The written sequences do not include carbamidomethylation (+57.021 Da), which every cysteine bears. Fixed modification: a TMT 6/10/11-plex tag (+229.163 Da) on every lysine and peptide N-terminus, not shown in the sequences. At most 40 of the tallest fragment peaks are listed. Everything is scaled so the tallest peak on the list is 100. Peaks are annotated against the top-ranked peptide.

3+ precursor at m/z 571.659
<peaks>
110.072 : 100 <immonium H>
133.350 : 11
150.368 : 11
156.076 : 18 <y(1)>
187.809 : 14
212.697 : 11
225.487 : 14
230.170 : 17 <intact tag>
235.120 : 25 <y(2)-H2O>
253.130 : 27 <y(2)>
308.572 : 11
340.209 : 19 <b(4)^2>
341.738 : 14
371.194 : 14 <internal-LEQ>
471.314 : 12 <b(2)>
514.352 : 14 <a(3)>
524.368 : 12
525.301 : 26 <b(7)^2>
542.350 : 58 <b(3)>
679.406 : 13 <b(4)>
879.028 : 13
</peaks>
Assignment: LQAHLEQLLANPH (99%)
Elemental formula: C74[13C]4H126N21[15N]O21 | Calculated mass: 1711.9572 Da | Measured neutral mass: 1711.955 Da | Cleavage: one end was not made by the enzyme | Residues the ladder does not order: L1-Q2, L5-Q7, L8-N11

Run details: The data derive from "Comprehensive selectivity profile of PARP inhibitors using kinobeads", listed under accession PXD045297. The origin of the sample is Homo sapiens. Digestion protease: trypsin.